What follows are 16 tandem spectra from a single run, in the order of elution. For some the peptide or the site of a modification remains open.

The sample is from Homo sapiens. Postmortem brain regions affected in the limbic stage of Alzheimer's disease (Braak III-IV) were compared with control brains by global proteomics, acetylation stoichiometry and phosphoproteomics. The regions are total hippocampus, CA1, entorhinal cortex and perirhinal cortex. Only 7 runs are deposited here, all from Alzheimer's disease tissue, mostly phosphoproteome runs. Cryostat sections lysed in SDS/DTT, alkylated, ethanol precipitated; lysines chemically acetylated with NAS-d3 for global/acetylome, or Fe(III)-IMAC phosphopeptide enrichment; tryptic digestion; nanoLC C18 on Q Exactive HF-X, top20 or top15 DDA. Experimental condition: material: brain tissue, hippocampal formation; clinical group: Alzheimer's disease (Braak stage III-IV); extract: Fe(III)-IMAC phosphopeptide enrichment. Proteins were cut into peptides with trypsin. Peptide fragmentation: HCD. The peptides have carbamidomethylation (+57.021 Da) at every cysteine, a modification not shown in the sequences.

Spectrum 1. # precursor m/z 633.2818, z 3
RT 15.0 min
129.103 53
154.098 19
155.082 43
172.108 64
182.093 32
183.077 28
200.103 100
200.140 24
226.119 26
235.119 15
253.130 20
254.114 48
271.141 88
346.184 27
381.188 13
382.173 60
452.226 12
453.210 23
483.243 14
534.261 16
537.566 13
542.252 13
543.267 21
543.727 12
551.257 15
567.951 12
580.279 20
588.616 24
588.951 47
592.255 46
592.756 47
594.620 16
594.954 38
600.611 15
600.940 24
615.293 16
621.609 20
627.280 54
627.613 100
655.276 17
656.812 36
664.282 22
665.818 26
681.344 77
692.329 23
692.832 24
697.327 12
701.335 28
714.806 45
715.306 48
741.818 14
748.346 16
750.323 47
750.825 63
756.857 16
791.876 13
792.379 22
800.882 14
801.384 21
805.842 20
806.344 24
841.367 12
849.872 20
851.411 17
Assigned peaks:
* 346.184 = y4+
* 483.243 = y5+
* 681.344 = y7+
* 543.727 = y10++
* 592.255 = y11++
* 664.282 = y13++
* 714.806 = y14++
* 750.323 = y15++
* 849.872 = y17++
* 200.103 = b2+
* 271.141 = b3+
* 851.411 = y9-H3PO4+
* 543.267 = y11-H3PO4++
* 615.293 = y13-H3PO4++
* 655.276 = y13-H2O++
* 665.818 = y14-H3PO4++
* 701.335 = y15-H3PO4++
* 741.818 = y15-NH3++
* 805.842 = y16-NH3++
* 800.882 = y17-H3PO4++
* 182.093 = b2-H2O+
* 183.077 = b2-NH3+
* 253.130 = b3-H2O+
* 254.114 = b3-NH3+
* 381.188 = b4-H2O+
* 382.173 = b4-NH3+
* 452.226 = b5-H2O+
* 453.210 = b5-NH3+
* 697.327 = b8-H2O+
* 172.108 = a2+
* 627.280 = parent-H2O+++
* 627.613 = parent-NH3+++
* 235.119 = internal PH
* 592.756 = y11++ 13C
* 715.306 = y14++ 13C
* 750.825 = y15++ 13C
* 801.384 = y17-H3PO4++ 13C
* 806.344 = y16-NH3++ 13C
Leading candidate: QAAQATGSPHTS[+79.9663]PTHGGGR - very likely; alternatively QAAQATGSPHT[+79.9663]SPTHGGGR - long shot
Modifications: phosphorylation on S12; Molecular formula: C73H117N28O30P; Organism: Homo sapiens; Neutral mass: 1896.824 Da; Residues whose order the peaks leave open: Q1-A2, G7-S8, H10-S12, P13-T14, G16-R19

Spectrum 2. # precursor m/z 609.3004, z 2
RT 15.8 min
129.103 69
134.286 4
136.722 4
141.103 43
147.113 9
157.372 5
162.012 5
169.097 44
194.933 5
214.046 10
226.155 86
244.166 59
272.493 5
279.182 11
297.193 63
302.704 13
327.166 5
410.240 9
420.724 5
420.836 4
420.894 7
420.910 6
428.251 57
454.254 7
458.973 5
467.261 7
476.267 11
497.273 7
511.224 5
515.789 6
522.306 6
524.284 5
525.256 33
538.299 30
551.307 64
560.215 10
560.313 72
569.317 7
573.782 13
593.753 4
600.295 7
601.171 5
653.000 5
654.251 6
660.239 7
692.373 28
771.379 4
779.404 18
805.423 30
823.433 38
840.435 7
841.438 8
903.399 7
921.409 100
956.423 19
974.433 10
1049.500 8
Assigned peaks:
* 147.113 = y1+
* 244.166 = y2+
* 428.251 = y4+
* 921.409 = y8+
* 1049.500 = y9+
* 525.256 = y9++
* 573.782 = y10++
* 169.097 = b2+
* 297.193 = b3+
* 522.306 = b5+
* 974.433 = b9+
* 129.103 = y1-H2O+
* 226.155 = y2-H2O+
* 410.240 = y4-H2O+
* 497.273 = y5-H3PO4+
* 823.433 = y8-H3PO4+
* 903.399 = y8-H2O+
* 476.267 = y9-H3PO4++
* 279.182 = b3-H2O+
* 692.373 = b7-H3PO4+
* 956.423 = b9-H2O+
* 141.103 = a2+
* 560.313 = parent-H3PO4++
* 600.295 = parent-H2O++
* 327.166 = internal PQT
Leading candidate: APKPQTS[+79.9663]PSPK - very likely; alternatively APKPQT[+79.9663]SPSPK - long shot
Modifications: phosphorylation on S7; Molecular formula: C50H85N14O19P; Organism: Homo sapiens; Neutral mass: 1216.586 Da; Residues whose order the peaks leave open: P4-Q5, T6-S7, P8-S9

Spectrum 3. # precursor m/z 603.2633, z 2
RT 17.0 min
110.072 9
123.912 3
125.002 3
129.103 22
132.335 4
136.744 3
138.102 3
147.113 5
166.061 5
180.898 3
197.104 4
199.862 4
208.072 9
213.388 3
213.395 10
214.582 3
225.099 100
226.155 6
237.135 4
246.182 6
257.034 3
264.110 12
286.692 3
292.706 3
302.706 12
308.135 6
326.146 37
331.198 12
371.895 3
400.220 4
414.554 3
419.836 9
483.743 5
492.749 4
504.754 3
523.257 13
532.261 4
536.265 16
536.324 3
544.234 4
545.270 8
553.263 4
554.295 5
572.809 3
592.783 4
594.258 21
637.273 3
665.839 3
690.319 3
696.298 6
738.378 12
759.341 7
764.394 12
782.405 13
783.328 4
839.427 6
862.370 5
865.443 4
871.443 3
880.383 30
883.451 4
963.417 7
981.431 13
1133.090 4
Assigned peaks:
* 331.198 = y3+
* 696.298 = y6+
* 783.328 = y7+
* 880.383 = y8+
* 981.431 = y9+
* 225.099 = b2+
* 326.146 = b3+
* 400.220 = y4-H3PO4+
* 782.405 = y8-H3PO4+
* 862.370 = y8-H2O+
* 883.451 = y9-H3PO4+
* 963.417 = y9-H2O+
* 308.135 = b3-H2O+
* 690.319 = b7-H2O+
* 197.104 = a2+
* 594.258 = parent-H2O++
* 226.155 = internal PK
* 110.072 = immonium H
Leading candidate: SHTPSPTS[+79.9663]PKS - very likely
Modifications: phosphorylation on S8; Molecular formula: C47H77N14O21P; Organism: Homo sapiens; Neutral mass: 1204.512 Da; Residues whose order the peaks leave open: S1-H2, P6-S8, P9-S11

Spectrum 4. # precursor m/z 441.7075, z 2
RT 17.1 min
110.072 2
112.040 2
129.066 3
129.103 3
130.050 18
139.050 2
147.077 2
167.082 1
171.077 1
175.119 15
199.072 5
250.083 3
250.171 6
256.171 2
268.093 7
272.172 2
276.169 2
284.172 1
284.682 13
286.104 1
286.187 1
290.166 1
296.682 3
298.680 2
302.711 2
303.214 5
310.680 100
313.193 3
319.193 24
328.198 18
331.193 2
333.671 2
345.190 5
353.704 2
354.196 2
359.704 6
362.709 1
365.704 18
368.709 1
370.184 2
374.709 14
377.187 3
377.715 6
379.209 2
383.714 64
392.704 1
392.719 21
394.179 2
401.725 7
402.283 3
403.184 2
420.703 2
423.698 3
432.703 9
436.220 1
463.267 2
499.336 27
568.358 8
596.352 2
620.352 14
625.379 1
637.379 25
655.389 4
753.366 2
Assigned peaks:
* 402.283 = y3+
* 499.336 = y4+
* 250.171 = y4++
* 333.671 = y5++
* 753.366 = y6+
* 377.187 = y6++
* 129.103 = y1-H2O+
* 568.358 = y5-H3PO4+
* 284.682 = y5-H3PO4++
* 655.389 = y6-H3PO4+
* 328.198 = y6-H3PO4++
* 199.072 = b2-H2O+
* 286.104 = b3-H3PO4+
* 392.719 = parent-H3PO4++
* 432.703 = parent-H2O++
Leading candidate: ESS[+79.9663]PRVK - likely; alternatively ESS[+79.9663]PVRK - long shot; alternatively ES[+79.9663]SKVPR - long shot
Neutral mass: 881.400 Da

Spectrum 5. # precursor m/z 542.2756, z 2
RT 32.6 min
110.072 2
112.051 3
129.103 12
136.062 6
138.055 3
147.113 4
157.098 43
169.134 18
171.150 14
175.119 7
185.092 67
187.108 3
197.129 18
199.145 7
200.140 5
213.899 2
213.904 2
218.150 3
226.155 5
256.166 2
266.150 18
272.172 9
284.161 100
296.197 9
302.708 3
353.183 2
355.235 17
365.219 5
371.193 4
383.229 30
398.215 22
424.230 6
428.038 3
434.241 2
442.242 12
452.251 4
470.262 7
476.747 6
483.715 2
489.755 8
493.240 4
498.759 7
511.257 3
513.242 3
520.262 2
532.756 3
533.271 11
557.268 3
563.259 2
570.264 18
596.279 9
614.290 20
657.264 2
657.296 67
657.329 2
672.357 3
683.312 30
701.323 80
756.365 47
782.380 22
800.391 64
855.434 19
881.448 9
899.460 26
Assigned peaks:
* 175.119 = y1+
* 272.172 = y2+
* 442.242 = y4+
* 557.268 = y5+
* 614.290 = y6+
* 701.323 = y7+
* 800.391 = y8+
* 899.460 = y9+
* 498.759 = y10++
* 185.092 = b2+
* 284.161 = b3+
* 383.229 = b4+
* 470.262 = b5+
* 424.230 = y4-H2O+
* 596.279 = y6-H2O+
* 683.312 = y7-H2O+
* 782.380 = y8-H2O+
* 881.448 = y9-H2O+
* 489.755 = y10-H2O++
* 266.150 = b3-H2O+
* 365.219 = b4-H2O+
* 452.251 = b5-H2O+
* 157.098 = a2+
* 256.166 = a3+
* 355.235 = a4+
* 533.271 = parent-H2O++
* 169.134 = internal PV-CO
* 171.150 = internal VV-CO
* 187.108 = internal VS
* 197.129 = internal PV
* 199.145 = internal VV
* 296.197 = internal PVV
Leading candidate: SPVVSGDTS[-18.0106]PR - toss-up; alternatively SPVVSGDT[-18.0106]SPR - long shot
Organism: Homo sapiens; Neutral mass: 1082.537 Da

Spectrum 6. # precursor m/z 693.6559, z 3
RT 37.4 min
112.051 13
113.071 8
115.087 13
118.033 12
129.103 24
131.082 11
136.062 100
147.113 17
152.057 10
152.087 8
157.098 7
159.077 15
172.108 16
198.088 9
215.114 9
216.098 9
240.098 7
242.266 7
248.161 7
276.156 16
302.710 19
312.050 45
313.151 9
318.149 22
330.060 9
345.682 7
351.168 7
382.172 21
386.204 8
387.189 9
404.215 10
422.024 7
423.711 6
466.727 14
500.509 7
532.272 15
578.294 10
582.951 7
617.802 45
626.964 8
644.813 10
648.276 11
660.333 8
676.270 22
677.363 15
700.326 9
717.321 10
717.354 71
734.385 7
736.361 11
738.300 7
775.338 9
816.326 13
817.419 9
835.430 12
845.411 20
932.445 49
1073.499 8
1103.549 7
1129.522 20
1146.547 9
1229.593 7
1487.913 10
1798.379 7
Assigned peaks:
* 147.113 = y1+
* 276.156 = y2+
* 404.215 = y3+
* 532.272 = y4+
* 660.333 = y5+
* 717.354 = y6+
* 159.077 = b2+
* 129.103 = y1-H2O+
* 386.204 = y3-H2O+
* 387.189 = y3-NH3+
* 700.326 = y6-NH3+
* 736.361 = b8-H3PO4+
* 816.326 = b8-H2O+
* 835.430 = b9-H3PO4+
* 131.082 = a2+
* 313.151 = internal QSP
* 676.270 = internal PS[+79.9663]QSPV
Leading candidate: GTPS[+79.9663]QSPVVGRSQ[+0.9840]GQQQEK - toss-up; alternatively GTPSQS[+79.9663]PVVGRSQGQQQEK via the M+1 peak - long shot; alternatively GTPS[+79.9663]QSPVVGRSQGQQQEK via the M+1 peak - long shot
Organism: Homo sapiens; Neutral mass: 2077.946 Da

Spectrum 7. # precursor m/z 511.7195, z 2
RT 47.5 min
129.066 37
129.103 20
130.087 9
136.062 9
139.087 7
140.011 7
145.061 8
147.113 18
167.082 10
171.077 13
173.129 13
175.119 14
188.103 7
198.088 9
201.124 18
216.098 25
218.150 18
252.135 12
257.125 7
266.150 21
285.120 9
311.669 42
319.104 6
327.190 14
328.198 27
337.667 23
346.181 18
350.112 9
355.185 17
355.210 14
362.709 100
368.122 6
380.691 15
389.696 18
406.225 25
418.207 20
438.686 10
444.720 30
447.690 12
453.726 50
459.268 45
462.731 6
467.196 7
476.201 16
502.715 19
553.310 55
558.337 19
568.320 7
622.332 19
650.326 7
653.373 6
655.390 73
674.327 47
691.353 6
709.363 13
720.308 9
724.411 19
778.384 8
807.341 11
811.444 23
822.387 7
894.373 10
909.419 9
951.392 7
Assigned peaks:
* 147.113 = y1+
* 218.150 = y2+
* 355.210 = y3+
* 553.310 = y5+
* 720.308 = y6+
* 807.341 = y7+
* 894.373 = y8+
* 447.690 = y8++
* 951.392 = y9+
* 476.201 = y9++
* 129.066 = b2+
* 216.098 = b3+
* 129.103 = y1-H2O+
* 130.087 = y1-NH3+
* 201.124 = y2-NH3+
* 622.332 = y6-H3PO4+
* 311.669 = y6-H3PO4++
* 709.363 = y7-H3PO4+
* 355.185 = y7-H3PO4++
* 438.686 = y8-H2O++
* 467.196 = y9-H2O++
* 198.088 = b3-H2O+
* 285.120 = b4-H2O+
* 188.103 = a3+
* 462.731 = parent-H3PO4++
* 502.715 = parent-H2O++
Leading candidate: AGSSS[+79.9663]PTHAK - near certain
Modifications: phosphorylation on S5; Molecular formula: C38H64N13O18P; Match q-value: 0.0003; Organism: Homo sapiens; Neutral mass: 1021.424 Da; Residues whose order the peaks leave open: P6-T7

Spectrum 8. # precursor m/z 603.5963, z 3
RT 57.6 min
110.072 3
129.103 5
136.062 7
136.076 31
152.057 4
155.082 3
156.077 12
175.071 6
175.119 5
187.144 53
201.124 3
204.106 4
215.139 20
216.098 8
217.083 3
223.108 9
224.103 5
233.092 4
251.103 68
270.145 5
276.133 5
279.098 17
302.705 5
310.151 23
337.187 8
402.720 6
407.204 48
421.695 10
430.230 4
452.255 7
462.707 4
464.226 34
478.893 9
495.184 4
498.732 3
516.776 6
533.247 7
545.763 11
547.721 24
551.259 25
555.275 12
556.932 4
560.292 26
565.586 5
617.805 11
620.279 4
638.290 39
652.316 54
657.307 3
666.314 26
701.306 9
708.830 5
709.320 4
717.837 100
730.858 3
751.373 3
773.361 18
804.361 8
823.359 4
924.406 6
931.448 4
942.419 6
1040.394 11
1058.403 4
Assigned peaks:
* 156.077 = y1+
* 310.151 = y3+
* 407.204 = y4+
* 204.106 = y4++
* 464.226 = y5+
* 551.259 = y6+
* 276.133 = y6++
* 638.290 = y7+
* 751.373 = y8+
* 215.139 = b2+
* 430.230 = b4+
* 1058.403 = b10+
* 533.247 = y6-H2O+
* 620.279 = y7-H2O+
* 1040.394 = b10-H2O+
* 187.144 = a2+
* 110.072 = immonium H
Leading candidate: TLSQS[+79.9663]SESGTLSSGPPGH - long shot; alternatively TLSQSS[+79.9663]ESGTLSSGPPGH - long shot; alternatively TLSQSSES[+79.9663]GTLSSGPPGH - long shot
Organism: Homo sapiens; Neutral mass: 1807.767 Da

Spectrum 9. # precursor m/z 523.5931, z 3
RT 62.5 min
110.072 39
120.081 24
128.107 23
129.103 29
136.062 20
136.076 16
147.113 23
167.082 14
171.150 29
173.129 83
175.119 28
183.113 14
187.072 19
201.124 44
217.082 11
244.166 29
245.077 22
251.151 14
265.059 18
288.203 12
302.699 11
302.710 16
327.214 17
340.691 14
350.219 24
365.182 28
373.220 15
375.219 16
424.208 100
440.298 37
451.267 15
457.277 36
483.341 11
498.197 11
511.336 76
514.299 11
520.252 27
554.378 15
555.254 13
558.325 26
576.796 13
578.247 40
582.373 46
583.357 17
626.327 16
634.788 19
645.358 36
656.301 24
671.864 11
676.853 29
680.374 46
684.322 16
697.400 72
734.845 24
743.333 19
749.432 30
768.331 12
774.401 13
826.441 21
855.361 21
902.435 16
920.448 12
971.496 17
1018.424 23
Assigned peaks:
* 147.113 = y1+
* 244.166 = y2+
* 498.197 = y4+
* 768.331 = y7+
* 855.361 = y8+
* 1018.424 = y9+
* 578.247 = y10++
* 634.788 = y11++
* 684.322 = y12++
* 734.845 = y13++
* 201.124 = b2+
* 971.496 = b9+
* 129.103 = y1-H2O+
* 920.448 = y9-H3PO4+
* 183.113 = b2-H2O+
* 173.129 = a2+
* 350.219 = internal VLH
* 451.267 = internal TVLH
* 110.072 = immonium H
* 136.076 = immonium Y
Leading candidate: VTVLHYSGNVSS[+79.9663]PK via the M+1 peak - likely; alternatively VTVLHYSGNVS[+79.9663]SPK via the M+1 peak - long shot
Organism: Homo sapiens; Neutral mass: 1567.757 Da (M+1 peak)

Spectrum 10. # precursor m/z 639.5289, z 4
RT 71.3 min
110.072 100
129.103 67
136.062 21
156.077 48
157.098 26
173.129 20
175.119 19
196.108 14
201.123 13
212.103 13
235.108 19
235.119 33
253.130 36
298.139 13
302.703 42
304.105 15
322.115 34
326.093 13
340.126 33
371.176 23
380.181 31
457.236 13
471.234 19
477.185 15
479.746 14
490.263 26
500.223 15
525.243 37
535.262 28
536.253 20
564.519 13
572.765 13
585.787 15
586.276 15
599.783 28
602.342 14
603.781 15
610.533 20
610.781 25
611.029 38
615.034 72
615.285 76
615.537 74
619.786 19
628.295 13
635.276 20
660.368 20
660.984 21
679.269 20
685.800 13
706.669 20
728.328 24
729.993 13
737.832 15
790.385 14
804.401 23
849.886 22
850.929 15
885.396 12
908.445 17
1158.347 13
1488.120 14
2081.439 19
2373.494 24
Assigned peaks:
* 156.077 = y1+
* 253.130 = y2+
* 525.243 = y5+
* 380.181 = y7++
* 679.269 = y13++
* 340.126 = b3+
* 477.185 = b4+
* 804.401 = b7+
* 471.234 = b8++
* 535.262 = b9++
* 599.783 = b10++
* 628.295 = b11++
* 235.119 = y2-H2O+
* 371.176 = y7-H2O++
* 885.396 = y9-H3PO4+
* 536.253 = y11-H3PO4++
* 322.115 = b3-H2O+
* 619.786 = b11-NH3++
* 728.328 = b13-H2O++
* 849.886 = b16-H3PO4++
* 615.034 = parent-H3PO4++++
* 635.276 = parent-NH3++++
* 129.103 = internal VG-CO
* 157.098 = internal VG
* 110.072 = immonium H
* 615.285 = parent-H3PO4++++ 13C
* 615.537 = parent-H3PO4++++ 13C2
Leading candidate: DSHHTLLHQEGMSVGS[+79.9663]PHGSQPH - toss-up; alternatively DSHHTLLHQEGMS[+79.9663]VGSPHGSQPH - toss-up
Organism: Homo sapiens; Neutral mass: 2554.086 Da

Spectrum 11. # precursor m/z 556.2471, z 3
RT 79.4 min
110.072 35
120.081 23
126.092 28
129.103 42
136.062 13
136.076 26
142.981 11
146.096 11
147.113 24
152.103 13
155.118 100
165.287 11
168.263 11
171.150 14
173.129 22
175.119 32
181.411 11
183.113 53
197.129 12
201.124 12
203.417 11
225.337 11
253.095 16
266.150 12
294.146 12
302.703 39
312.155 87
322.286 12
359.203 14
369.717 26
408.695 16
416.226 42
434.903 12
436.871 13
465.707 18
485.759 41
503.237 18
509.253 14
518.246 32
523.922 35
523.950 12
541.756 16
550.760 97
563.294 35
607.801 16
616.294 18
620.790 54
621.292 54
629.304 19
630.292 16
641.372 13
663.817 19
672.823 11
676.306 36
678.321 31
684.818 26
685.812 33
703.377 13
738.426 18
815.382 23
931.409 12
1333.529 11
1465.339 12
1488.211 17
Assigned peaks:
* 175.119 = y1+
* 359.203 = y3+
* 416.226 = y4+
* 563.294 = y5+
* 678.321 = y6+
* 815.382 = y7+
* 465.707 = y8++
* 550.760 = y10++
* 541.756 = y10-H2O++
* 684.818 = y12-NH3++
* 183.113 = b2-H3PO4+
* 312.155 = b3-H3PO4+
* 503.237 = b9-H3PO4++
* 253.095 = a2+
* 110.072 = immonium H
* 120.081 = immonium F
Leading candidate: S[+79.9663]LERGLDHDFGPSR via the M+1 peak - very likely
Modifications: phosphorylation on S1; Molecular formula: C67H105N22O26P; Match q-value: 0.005; Organism: Homo sapiens; Neutral mass: 1665.719 Da (M+1 peak); Residues whose order the peaks leave open: S1-R4, G5-L6, P12-S13

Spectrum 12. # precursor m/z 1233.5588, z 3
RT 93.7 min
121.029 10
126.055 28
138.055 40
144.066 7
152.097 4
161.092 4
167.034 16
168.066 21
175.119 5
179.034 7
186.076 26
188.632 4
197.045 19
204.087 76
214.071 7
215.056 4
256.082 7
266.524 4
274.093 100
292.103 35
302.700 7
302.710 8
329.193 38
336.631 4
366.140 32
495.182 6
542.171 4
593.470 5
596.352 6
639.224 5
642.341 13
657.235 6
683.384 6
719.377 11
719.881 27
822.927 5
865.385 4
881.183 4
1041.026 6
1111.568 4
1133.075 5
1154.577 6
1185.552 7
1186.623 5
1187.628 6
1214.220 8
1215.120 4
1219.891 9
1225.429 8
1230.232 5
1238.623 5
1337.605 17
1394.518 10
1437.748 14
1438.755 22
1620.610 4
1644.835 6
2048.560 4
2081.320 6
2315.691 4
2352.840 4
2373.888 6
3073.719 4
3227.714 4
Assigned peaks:
* 175.119 = y1+
* 329.193 = y3+
* 596.352 = y6+
* 683.384 = y7+
* 1186.623 = y12+
* 642.341 = y13++
* 1437.748 = y15+
* 719.377 = y15++
* 1225.429 = b10+
* 719.881 = y15++ 13C
* 1187.628 = y12+ 13C
* 1438.755 = y15+ 13C
Leading candidate: DKDS[+79.9663]PETEENPAPEPRSATEPGPPGYSVSPAVPGR via the M+1 peak - toss-up
Neutral mass: 3697.655 Da (M+1 peak)

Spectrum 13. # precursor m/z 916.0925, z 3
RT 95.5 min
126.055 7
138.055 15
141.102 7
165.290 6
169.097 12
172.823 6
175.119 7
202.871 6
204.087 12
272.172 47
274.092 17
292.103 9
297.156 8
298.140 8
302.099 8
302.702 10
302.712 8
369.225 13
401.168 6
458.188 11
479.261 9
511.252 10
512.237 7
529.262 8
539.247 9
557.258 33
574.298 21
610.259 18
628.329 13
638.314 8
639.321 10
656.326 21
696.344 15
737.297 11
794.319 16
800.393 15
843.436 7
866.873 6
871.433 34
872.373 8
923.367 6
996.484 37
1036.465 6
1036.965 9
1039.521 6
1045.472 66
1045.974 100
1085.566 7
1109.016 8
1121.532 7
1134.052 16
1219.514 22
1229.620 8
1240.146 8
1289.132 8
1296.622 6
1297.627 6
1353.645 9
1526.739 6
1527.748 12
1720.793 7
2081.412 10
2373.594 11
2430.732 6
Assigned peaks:
* 175.119 = y1+
* 272.172 = y2+
* 737.297 = y7+
* 794.319 = y8+
* 923.367 = y9+
* 1219.514 = y12+
* 610.259 = y12++
* 1045.472 = y22++
* 458.188 = b5+
* 557.258 = b6+
* 656.326 = b7+
* 1229.620 = b14+
* 1526.739 = b17+
* 639.321 = y7-H3PO4+
* 696.344 = y8-H3PO4+
* 1121.532 = y12-H3PO4+
* 996.484 = y22-H3PO4++
* 1036.465 = y22-H2O++
* 1036.965 = y22-NH3++
* 539.247 = b6-H2O+
* 638.314 = b7-H2O+
* 529.262 = a6+
* 628.329 = a7+
* 141.102 = internal PA-CO
* 169.097 = internal PA
* 297.156 = internal PAQ
* 298.140 = internal APE
* 302.099 = internal ADD
* 401.168 = internal VADD
* 1045.974 = y22++ 13C
* 1527.748 = b17+ 13C
Leading candidate: GVADDVVPPGPGPAPEAPAQEGPGSGS[+79.9663]PR via the M+1 peak - likely; alternatively GVADDVVPPGPGPAPEAPAQEGPGS[+79.9663]GSPR via the M+1 peak - long shot
Organism: Homo sapiens; Neutral mass: 2745.256 Da (M+1 peak)

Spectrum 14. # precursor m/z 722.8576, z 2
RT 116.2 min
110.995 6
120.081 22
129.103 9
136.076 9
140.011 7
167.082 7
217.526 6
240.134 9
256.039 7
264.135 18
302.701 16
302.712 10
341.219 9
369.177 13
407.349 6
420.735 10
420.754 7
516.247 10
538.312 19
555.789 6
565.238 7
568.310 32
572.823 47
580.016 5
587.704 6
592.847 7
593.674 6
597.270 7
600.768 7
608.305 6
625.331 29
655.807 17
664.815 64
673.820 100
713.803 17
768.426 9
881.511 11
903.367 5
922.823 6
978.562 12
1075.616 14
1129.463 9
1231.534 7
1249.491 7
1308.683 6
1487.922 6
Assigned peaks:
* 568.310 = y5+
* 768.426 = y7+
* 881.511 = y8+
* 978.562 = y9+
* 1075.616 = y10+
* 538.312 = y10++
* 572.823 = y11-H3PO4++
* 369.177 = b4-H3PO4+
Leading candidate: TTS[+79.9663]PPLSIPTTHL - very likely; alternatively T[+79.9663]TSPPLSIPTTHL - long shot
Modifications: phosphorylation on S3; Molecular formula: C61H102N15O23P; Organism: Homo sapiens; Neutral mass: 1443.701 Da; Residues whose order the peaks leave open: T1-S3, S7-I8, P9-L13

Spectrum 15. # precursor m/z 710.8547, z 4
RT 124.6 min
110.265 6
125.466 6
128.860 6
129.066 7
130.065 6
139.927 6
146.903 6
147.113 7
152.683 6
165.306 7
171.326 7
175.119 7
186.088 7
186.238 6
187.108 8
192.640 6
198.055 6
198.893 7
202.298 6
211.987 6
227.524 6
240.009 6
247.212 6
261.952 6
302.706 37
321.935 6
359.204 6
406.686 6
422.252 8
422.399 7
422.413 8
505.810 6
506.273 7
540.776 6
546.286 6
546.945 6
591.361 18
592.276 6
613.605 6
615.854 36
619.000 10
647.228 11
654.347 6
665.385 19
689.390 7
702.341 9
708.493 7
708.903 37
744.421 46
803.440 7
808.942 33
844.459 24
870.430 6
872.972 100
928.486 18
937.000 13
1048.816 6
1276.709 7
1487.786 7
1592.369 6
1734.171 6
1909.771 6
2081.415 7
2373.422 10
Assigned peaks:
* 175.119 = y1+
* 591.361 = y5+
* 803.440 = y7+
* 615.854 = y11++
* 665.385 = y12++
* 708.903 = y13++
* 744.421 = y14++
* 808.942 = y15++
* 844.459 = y16++
* 872.972 = y17++
* 937.000 = y18++
* 187.108 = b2+
* 928.486 = y18-NH3++
* 129.066 = internal GA
* 186.088 = internal QG
* 359.204 = internal TRT
Leading candidate: VSTRTSS[+79.9663]PAQGAEASVSALRPDLGFVR via the M+1 peak - toss-up; alternatively VSTRTS[+79.9663]SPAQGAEASVSALRPDLGFVR via the M+1 peak - long shot; alternatively VST[+79.9663]RTSSPAQGAEASVSALRPDLGFVR via the M+1 peak - long shot; alternatively VSTRT[+79.9663]SSPAQGAEASVSALRPDLGFVR via the M+1 peak - long shot
Organism: Homo sapiens; Neutral mass: 2839.390 Da (M+1 peak)

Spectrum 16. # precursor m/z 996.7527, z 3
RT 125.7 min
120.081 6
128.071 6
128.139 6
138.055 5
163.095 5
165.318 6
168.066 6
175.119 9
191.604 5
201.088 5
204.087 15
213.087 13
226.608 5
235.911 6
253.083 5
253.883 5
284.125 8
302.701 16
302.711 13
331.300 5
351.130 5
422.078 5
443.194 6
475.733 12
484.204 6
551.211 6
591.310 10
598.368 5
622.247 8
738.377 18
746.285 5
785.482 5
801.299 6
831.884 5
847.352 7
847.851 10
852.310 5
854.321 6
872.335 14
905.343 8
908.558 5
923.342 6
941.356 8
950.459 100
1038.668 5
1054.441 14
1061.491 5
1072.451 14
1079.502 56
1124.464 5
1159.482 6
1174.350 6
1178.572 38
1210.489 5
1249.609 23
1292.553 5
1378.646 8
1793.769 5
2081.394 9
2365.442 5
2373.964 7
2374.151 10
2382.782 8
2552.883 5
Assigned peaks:
* 175.119 = y1+
* 591.310 = y5+
* 738.377 = y6+
* 950.459 = y8+
* 475.733 = y8++
* 1079.502 = y9+
* 1178.572 = y10+
* 1249.609 = y11+
* 1378.646 = y12+
* 801.299 = b6+
* 872.335 = b7+
* 1072.451 = b9+
* 1159.482 = b10+
* 905.343 = b16++
* 1061.491 = y9-H2O+
* 854.321 = b7-H2O+
* 941.356 = b8-H2O+
* 1054.441 = b9-H2O+
* 201.088 = internal AE
* 213.087 = internal PD
* 284.125 = internal PDA
* 484.204 = internal PDAEA
* 120.081 = immonium F
Leading candidate: EHNSM[+15.9949]WASLSS[+79.9663]PDAEAVEPDFSSIER via the M+1 peak - very likely
Modifications: oxidation on M5 and phosphorylation on S11; Molecular formula: C123H184N33O50PS; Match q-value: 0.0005; Organism: Homo sapiens; Neutral mass: 2987.236 Da (M+1 peak); Residues whose order the peaks leave open: E1-W6, S8-L9, S11-A14, P19-D20, S22-E25